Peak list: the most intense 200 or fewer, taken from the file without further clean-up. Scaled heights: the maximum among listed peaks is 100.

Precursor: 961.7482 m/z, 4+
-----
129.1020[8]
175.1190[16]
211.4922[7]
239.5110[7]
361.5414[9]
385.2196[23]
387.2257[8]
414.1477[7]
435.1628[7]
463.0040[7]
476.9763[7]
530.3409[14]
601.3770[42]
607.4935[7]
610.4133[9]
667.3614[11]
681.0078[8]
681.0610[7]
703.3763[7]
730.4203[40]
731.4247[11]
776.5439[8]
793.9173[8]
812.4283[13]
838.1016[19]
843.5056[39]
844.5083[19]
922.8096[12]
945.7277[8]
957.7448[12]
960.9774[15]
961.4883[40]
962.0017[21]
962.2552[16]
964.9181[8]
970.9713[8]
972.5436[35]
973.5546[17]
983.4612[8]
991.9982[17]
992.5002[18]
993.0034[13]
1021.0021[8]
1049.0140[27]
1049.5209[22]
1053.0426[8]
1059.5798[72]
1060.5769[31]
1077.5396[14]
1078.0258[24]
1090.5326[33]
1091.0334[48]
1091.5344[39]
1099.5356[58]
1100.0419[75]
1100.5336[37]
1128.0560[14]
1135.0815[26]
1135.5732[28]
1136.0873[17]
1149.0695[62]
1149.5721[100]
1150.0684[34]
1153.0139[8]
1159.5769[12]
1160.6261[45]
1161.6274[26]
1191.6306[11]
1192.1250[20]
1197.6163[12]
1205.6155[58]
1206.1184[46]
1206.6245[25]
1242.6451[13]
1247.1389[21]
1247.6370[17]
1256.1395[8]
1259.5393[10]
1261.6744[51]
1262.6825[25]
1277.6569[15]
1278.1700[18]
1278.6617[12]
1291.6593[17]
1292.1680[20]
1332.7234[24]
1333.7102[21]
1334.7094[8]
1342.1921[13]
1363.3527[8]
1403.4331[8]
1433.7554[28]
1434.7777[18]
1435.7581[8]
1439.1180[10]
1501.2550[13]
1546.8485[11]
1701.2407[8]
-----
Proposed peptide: RLDQVEQELNELRETEGGTVLTATTSELEAINKR as its M+1 isotope
Confidence: 0.90
Modified residues: none | Calculated monoisotopic mass: 3841.9658 Da | Share of listed intensity explained: 66% | Bond coverage: 17 of 33 | Protein match: Structural maintenance of chromosomes protein 3 (SMC3, Q9UQE7) | Position in protein: 839-872 | Protein's organism: Homo sapiens
Explained peaks: 175.1190 y1, 385.2196 b3, 387.2257 internal-LTAT, 530.3409 y4, 601.3770 y5, 730.4203 y6, 731.4247 y6 13C, 812.4283 b13 2+, 843.5056 y7, 844.5083 y7 13C, 972.5436 y8, 973.5546 y8 13C, 991.9982 b16 2+, 992.5002 b16 2+ 13C, 993.0034 b16 2+ 13C2, 1049.0140 b18 2+, 1049.5209 b18 2+ 13C, 1059.5798 y9, 1060.5769 y9 13C, 1090.5326 b19-H2O 2+, 1091.0334 b19-H2O 2+ 13C, 1091.5344 b19-H2O 2+ 13C2, 1099.5356 b19 2+, 1100.0419 b19 2+ 13C, 1149.0695 b20 2+, 1149.5721 b20 2+ 13C, 1150.0684 b20 2+ 13C2, 1160.6261 y10, 1161.6274 y10 13C, 1205.6155 b21 2+, 1206.1184 b21 2+ 13C, 1206.6245 b21 2+ 13C2, 1247.1389 b22-H2O 2+, 1247.6370 b22-H2O 2+ 13C, 1256.1395 b22 2+, 1261.6744 y11, 1262.6825 y11 13C, 1291.6593 b23 2+, 1292.1680 b23 2+ 13C, 1332.7234 y12, 1342.1921 b24 2+, 1433.7554 y13, 1546.8485 y14

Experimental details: The sample comes from Homo sapiens. Digested with trypsin. The technique used to fragment the peptides was HCD.